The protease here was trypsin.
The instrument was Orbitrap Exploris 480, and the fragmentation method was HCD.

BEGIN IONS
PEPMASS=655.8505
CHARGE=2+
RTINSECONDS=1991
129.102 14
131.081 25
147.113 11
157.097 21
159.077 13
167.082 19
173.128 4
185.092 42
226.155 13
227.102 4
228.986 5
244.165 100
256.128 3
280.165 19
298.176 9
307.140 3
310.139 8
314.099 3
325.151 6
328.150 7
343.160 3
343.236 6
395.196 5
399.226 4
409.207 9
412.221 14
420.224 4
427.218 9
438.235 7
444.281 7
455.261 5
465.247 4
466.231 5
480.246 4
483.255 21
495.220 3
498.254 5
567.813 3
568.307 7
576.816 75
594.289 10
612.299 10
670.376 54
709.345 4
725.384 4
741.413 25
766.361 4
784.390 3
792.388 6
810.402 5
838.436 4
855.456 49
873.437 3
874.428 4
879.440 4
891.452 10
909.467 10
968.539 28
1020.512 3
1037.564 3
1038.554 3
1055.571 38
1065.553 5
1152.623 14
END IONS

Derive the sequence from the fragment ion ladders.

Precursor neutral mass is 1309.686 Da (m/z 655.8505, charge state 2+).

y ions, from the C-terminus, starting at water plus a proton (19.018):
y1 147.113: +128.095 = K
y2 244.165: +97.052 = P
y3 343.236: +99.071 = V
y4 444.281: +101.045 = T
y6 670.376: +226.095 = a gap (could be E + P, in either order)
y7 741.413: +71.037 = A
y8 855.456: +114.043 = N
y9 968.539: +113.083 = L/I
y10 1055.571: +87.032 = S
y11 1152.623: +97.052 = P
Subtracting the last y ion from MH+: 158.07 = a gap (could be A + S, or G + T, in either order)

The b ions, taken from the N-terminus, build up from a proton (1.007):
b2 159.077: +158.070 = a gap (could be A + S, or G + T, in either order)
b3 256.128: +97.051 = P
b4 343.160: +87.032 = S

So far the sequence reads {158.070}PSLNA{226.095}TVPK, with masses in place of the unread parts. Each L may be isoleucine.

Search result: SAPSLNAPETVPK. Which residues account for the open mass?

158.070 = SA (calculated 158.069)
226.095 = PE (calculated 226.095)
Its calculated mass is 1309.688 Da, and the precursor gives 1309.686.

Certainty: 99%
Ion assignments:
- y1-H2O, 129.102
- a2, 131.081
- y1, 147.113
- int. PS-CO, 157.097
- b2, 159.077
- int. PS-H2O, 167.082
- int. PS, 185.092
- y2-H2O, 226.155
- int. PE, 227.102
- y2, 244.165
- b3, 256.128
- int. PSL-H2O, 280.165
- int. PSL, 298.176
- int. PET-H2O, 310.139
- b4-H2O, 325.151
- int. PET, 328.150
- b4, 343.160
- y3, 343.236
- int. PSLN, 412.221
- int. PETV, 427.218
- b5-H2O, 438.235
- y4, 444.281
- int. PSLNA, 483.255
- y11-H2O 2+, 567.813
- y11-NH3 2+, 568.307
- y11 2+, 576.816
- y6, 670.376
- y7, 741.413
- y8-NH3, 838.436
- y8, 855.456
- y9, 968.539
- y10-H2O, 1037.564
- y10-NH3, 1038.554
- y10, 1055.571
- y11, 1152.623